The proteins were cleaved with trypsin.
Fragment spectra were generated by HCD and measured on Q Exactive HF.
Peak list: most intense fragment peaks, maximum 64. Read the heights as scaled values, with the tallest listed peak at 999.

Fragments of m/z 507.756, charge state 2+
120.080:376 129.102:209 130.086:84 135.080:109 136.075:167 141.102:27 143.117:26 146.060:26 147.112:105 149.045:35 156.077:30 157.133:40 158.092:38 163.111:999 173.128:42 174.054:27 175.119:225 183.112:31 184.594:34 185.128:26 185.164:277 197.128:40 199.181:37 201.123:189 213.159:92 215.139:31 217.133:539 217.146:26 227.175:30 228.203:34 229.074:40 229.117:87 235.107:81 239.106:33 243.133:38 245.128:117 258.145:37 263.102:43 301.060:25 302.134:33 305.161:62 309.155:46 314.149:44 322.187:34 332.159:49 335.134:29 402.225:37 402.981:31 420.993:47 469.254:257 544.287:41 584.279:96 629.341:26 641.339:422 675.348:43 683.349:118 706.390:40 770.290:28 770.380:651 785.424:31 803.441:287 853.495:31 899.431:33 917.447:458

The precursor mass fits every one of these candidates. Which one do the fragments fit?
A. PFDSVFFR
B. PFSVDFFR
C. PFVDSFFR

Option B.

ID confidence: 99%
Fragment ions: y1 = 175.119; y2 = 322.187; y3 = 469.254; y4 = 584.279; y5 = 683.349; y6 = 770.380; y7 = 917.447; b2 = 245.128; b3 = 332.159; y1-NH3 = 158.092; y2-NH3 = 305.161; y7-H2O = 899.431; b3-H2O = 314.149; a2 = 217.133; internal FS = 235.107; internal DF = 263.102; internal SVD = 302.134; F immonium = 120.080